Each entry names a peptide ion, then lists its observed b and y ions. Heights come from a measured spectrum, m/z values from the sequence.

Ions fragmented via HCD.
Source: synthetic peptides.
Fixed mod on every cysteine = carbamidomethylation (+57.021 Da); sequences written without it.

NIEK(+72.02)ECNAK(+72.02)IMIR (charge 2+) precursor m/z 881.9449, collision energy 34
175.119 ; intensité 81.8 [y1]
228.134 ; intensité 84.3 [b2]
288.203 ; intensité 25.2 [y2]
357.177 ; intensité 43.4 [b3]
419.243 ; intensité 100.0 [y3]
532.328 ; intensité 61.3 [y4]
557.293 ; intensité 11.1 [b4]
686.336 ; intensité 5.0 [b5]
732.444 ; intensité 53.9 [y5]
803.481 ; intensité 48.9 [y6]
917.524 ; intensité 58.7 [y7]

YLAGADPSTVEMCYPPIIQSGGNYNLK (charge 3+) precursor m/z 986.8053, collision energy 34
147.113 ; intensité 23.2 [y1]
260.197 ; intensité 14.7 [y2]
277.155 ; intensité 19.3 [b2]
348.192 ; intensité 10.4 [b3]
374.240 ; intensité 11.8 [y3]
405.213 ; intensité 9.7 [b4]
476.250 ; intensité 7.3 [b5]
537.303 ; intensité 7.4 [y4]
591.277 ; intensité 9.6 [b6]
652.354 ; intensité 11.0 [y12++]
700.880 ; intensité 100.0 [y13++]
708.367 ; intensité 10.0 [y6]
765.389 ; intensité 25.4 [y7]
852.421 ; intensité 58.0 [y8]
975.478 ; intensité 11.0 [b10]
980.480 ; intensité 23.5 [y9]
1093.564 ; intensité 34.8 [y10]
1104.521 ; intensité 16.4 [b11]
1206.648 ; intensité 10.2 [y11]
1303.700 ; intensité 38.7 [y12]
1400.753 ; intensité 68.4 [y13]

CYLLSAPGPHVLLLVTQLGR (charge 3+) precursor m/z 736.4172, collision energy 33
175.119 ; intensité 14.1 [y1]
324.101 ; intensité 67.9 [b2]
437.185 ; intensité 37.5 [b3]
473.283 ; intensité 4.3 [y4]
574.331 ; intensité 15.0 [y5]
673.399 ; intensité 16.5 [y6]
750.456 ; intensité 100.0 [y14++]
785.975 ; intensité 21.0 [y15++]
786.483 ; intensité 46.9 [y7]
829.491 ; intensité 34.8 [y16++]
886.033 ; intensité 43.6 [y17++]
899.567 ; intensité 25.3 [y8]
942.575 ; intensité 31.2 [y18++]
1012.651 ; intensité 46.5 [y9]
1111.720 ; intensité 20.6 [y10]
1345.831 ; intensité 8.1 [y12]
1402.853 ; intensité 9.0 [y13]
1499.906 ; intensité 16.1 [y14]

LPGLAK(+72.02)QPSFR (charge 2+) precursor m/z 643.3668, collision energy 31
175.119 ; intensité 12.3 [y1]
211.144 ; intensité 13.0 [b2]
268.166 ; intensité 41.0 [b3]
322.187 ; intensité 2.4 [y2]
381.250 ; intensité 6.5 [b4]
390.734 ; intensité 0.8 [b7++]
409.219 ; intensité 4.4 [y3]
417.727 ; intensité 2.0 [y6++]
452.287 ; intensité 3.1 [b5]
506.272 ; intensité 41.7 [y4]
509.788 ; intensité 3.1 [y8++]
538.298 ; intensité 1.2 [y9++]
586.825 ; intensité 100.0 [y10++]
634.331 ; intensité 28.8 [y5]
652.403 ; intensité 3.5 [b6]
780.461 ; intensité 3.5 [b7]
834.447 ; intensité 29.0 [y6]
877.514 ; intensité 0.1 [b8]
905.484 ; intensité 46.9 [y7]
1018.568 ; intensité 8.5 [y8]
1075.589 ; intensité 39.1 [y9]
1172.642 ; intensité 7.6 [y10]

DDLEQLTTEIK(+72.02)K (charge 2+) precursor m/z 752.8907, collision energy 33
147.113 ; intensité 42.3 [y1]
231.061 ; intensité 52.6 [b2]
344.145 ; intensité 56.4 [b3]
347.229 ; intensité 87.1 [y2]
460.313 ; intensité 27.4 [y3]
473.188 ; intensité 27.3 [b4]
589.356 ; intensité 22.3 [y4]
601.246 ; intensité 12.8 [b5]
690.403 ; intensité 37.5 [y5]
791.451 ; intensité 100.0 [y6]
904.535 ; intensité 53.4 [y7]
1032.594 ; intensité 38.4 [y8]
1161.636 ; intensité 32.1 [y9]

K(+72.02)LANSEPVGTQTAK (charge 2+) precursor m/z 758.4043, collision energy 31
147.113 ; intensité 20.5 [y1]
218.150 ; intensité 6.3 [y2]
314.207 ; intensité 47.0 [b2]
319.198 ; intensité 9.9 [y3]
385.245 ; intensité 58.7 [b3]
401.227 ; intensité 6.0 [y8++]
447.256 ; intensité 9.9 [y4]
456.245 ; intensité 0.5 [b8++]
499.287 ; intensité 10.7 [b4]
509.264 ; intensité 0.5 [y10++]
548.304 ; intensité 8.6 [y5]
566.286 ; intensité 1.6 [y11++]
586.320 ; intensité 6.0 [b5]
599.309 ; intensité 2.3 [b11++]
605.325 ; intensité 26.4 [y6]
649.833 ; intensité 1.1 [b12++]
704.394 ; intensité 3.7 [y7]
801.446 ; intensité 100.0 [y8]
812.415 ; intensité 1.2 [b7]
911.483 ; intensité 0.7 [b8]
930.489 ; intensité 17.5 [y9]
968.505 ; intensité 0.2 [b9]
1017.521 ; intensité 26.6 [y10]
1069.552 ; intensité 0.2 [b10]
1131.564 ; intensité 34.3 [y11]
1202.601 ; intensité 51.2 [y12]
1298.659 ; intensité 1.9 [b12]
1315.685 ; intensité 9.8 [y13]

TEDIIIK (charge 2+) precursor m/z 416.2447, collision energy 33
147.113 ; intensité 100.0 [y1]
231.098 ; intensité 28.0 [b2]
260.197 ; intensité 81.6 [y2]
346.124 ; intensité 27.8 [b3]
373.281 ; intensité 27.5 [y3]
459.209 ; intensité 13.7 [b4]
486.365 ; intensité 17.8 [y4]
601.392 ; intensité 49.9 [y5]
730.435 ; intensité 19.8 [y6]

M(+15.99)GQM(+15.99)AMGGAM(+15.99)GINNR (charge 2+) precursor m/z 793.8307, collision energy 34
175.119 ; intensité 65.7 [y1]
205.064 ; intensité 16.7 [b2]
289.162 ; intensité 31.4 [y2]
333.123 ; intensité 100.0 [b3]
403.205 ; intensité 43.4 [y3]
551.195 ; intensité 34.7 [b5]
573.310 ; intensité 60.6 [y5]
848.404 ; intensité 30.4 [y8]
905.426 ; intensité 80.6 [y9]
1036.466 ; intensité 54.9 [y10]
1107.503 ; intensité 34.3 [y11]

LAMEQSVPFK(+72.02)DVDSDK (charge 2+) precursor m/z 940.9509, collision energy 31
147.113 ; intensité 5.6 [y1]
185.128 ; intensité 22.1 [b2]
262.140 ; intensité 5.2 [y2]
316.169 ; intensité 12.8 [b3]
349.172 ; intensité 14.3 [y3]
445.212 ; intensité 7.3 [b4]
464.199 ; intensité 17.5 [y4]
513.243 ; intensité 0.3 [y8++]
561.769 ; intensité 2.4 [y9++]
563.267 ; intensité 11.9 [y5]
573.270 ; intensité 7.1 [b5]
611.304 ; intensité 0.9 [y10++]
660.302 ; intensité 8.8 [b6]
678.294 ; intensité 15.1 [y6]
709.355 ; intensité 1.1 [b12++]
759.371 ; intensité 1.7 [b7]
867.898 ; intensité 1.2 [b15++]
878.410 ; intensité 12.0 [y7]
884.409 ; intensité 0.3 [y15++]
1003.492 ; intensité 0.3 [b9]
1025.479 ; intensité 3.2 [y8]
1122.531 ; intensité 100.0 [y9]
1221.600 ; intensité 9.5 [y10]
1308.632 ; intensité 12.1 [y11]
1436.690 ; intensité 3.2 [y12]
1565.733 ; intensité 2.9 [y13]

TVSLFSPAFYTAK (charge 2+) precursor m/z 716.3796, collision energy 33
147.113 ; intensité 22.7 [y1]
201.123 ; intensité 100.0 [b2]
218.150 ; intensité 9.5 [y2]
288.155 ; intensité 40.3 [b3]
319.198 ; intensité 23.1 [y3]
399.213 ; intensité 11.5 [y7++]
401.239 ; intensité 2.9 [b4]
442.729 ; intensité 1.6 [y8++]
482.261 ; intensité 26.6 [y4]
629.329 ; intensité 21.5 [y5]
700.366 ; intensité 7.6 [y6]
797.419 ; intensité 83.2 [y7]
884.451 ; intensité 75.1 [y8]
1031.520 ; intensité 70.0 [y9]
1144.604 ; intensité 19.7 [y10]
1214.609 ; intensité 2.0 [b11]
1231.636 ; intensité 76.1 [y11]

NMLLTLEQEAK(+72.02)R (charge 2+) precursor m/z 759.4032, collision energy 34
175.119 ; intensité 16.3 [y1]
246.091 ; intensité 50.5 [b2]
359.175 ; intensité 69.1 [b3]
375.235 ; intensité 5.8 [y2]
446.272 ; intensité 12.1 [y3]
472.259 ; intensité 4.5 [b4]
575.315 ; intensité 8.8 [y4]
703.373 ; intensité 25.4 [y5]
832.416 ; intensité 48.1 [y6]
945.500 ; intensité 41.1 [y7]
1046.548 ; intensité 100.0 [y8]
1159.632 ; intensité 71.2 [y9]
1272.716 ; intensité 33.0 [y10]

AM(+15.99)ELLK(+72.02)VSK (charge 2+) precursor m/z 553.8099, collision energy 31
147.113 ; intensité 29.7 [y1]
219.080 ; intensité 67.4 [b2]
234.145 ; intensité 37.6 [y2]
323.710 ; intensité 0.5 [y5++]
333.213 ; intensité 27.5 [y3]
348.122 ; intensité 27.7 [b3]
380.252 ; intensité 0.8 [y6++]
437.241 ; intensité 0.1 [b7++]
461.206 ; intensité 9.8 [b4]
518.291 ; intensité 15.7 [y8++]
533.329 ; intensité 30.1 [y4]
574.291 ; intensité 7.2 [b5]
646.413 ; intensité 44.3 [y5]
759.497 ; intensité 33.6 [y6]
774.407 ; intensité 5.4 [b6]
873.475 ; intensité 1.3 [b7]
888.540 ; intensité 100.0 [y7]
960.507 ; intensité 0.2 [b8]
1035.575 ; intensité 2.9 [y8]

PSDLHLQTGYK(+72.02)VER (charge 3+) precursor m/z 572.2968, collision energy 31
175.119 ; intensité 100.0 [y1]
185.092 ; intensité 19.6 [b2]
275.635 ; intensité 18.9 [b5++]
300.119 ; intensité 9.8 [b3]
302.177 ; intensité 4.9 [y4++]
304.162 ; intensité 36.4 [y2]
332.177 ; intensité 8.5 [b6++]
383.708 ; intensité 26.3 [y5++]
396.206 ; intensité 48.7 [b7++]
403.230 ; intensité 39.6 [y3]
412.219 ; intensité 19.6 [y6++]
475.241 ; intensité 7.8 [b9++]
550.262 ; intensité 36.9 [b5]
603.346 ; intensité 46.6 [y4]
651.844 ; intensité 39.1 [y10++]
663.346 ; intensité 4.2 [b6]
708.386 ; intensité 52.8 [y11++]
765.899 ; intensité 22.9 [y12++]
766.409 ; intensité 19.9 [y5]
791.405 ; intensité 9.8 [b7]
809.415 ; intensité 25.7 [y13++]
823.431 ; intensité 36.8 [y6]
924.479 ; intensité 57.2 [y7]
1052.537 ; intensité 4.5 [y8]
1112.537 ; intensité 32.6 [b10]
1165.621 ; intensité 37.3 [y9]

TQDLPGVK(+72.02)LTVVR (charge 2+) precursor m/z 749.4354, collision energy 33
175.119 ; intensité 5.3 [y1]
230.114 ; intensité 16.7 [b2]
274.187 ; intensité 1.2 [y2]
345.140 ; intensité 49.1 [b3]
373.256 ; intensité 1.3 [y3]
458.225 ; intensité 2.5 [b4]
474.303 ; intensité 2.8 [y4]
520.827 ; intensité 17.5 [y9++]
577.369 ; intensité 1.3 [y10++]
587.388 ; intensité 4.3 [y5]
787.504 ; intensité 8.0 [y6]
886.572 ; intensité 2.4 [y7]
911.483 ; intensité 0.2 [b8]
943.594 ; intensité 10.2 [y8]
1040.646 ; intensité 100.0 [y9]
1153.730 ; intensité 7.0 [y10]
1268.757 ; intensité 17.6 [y11]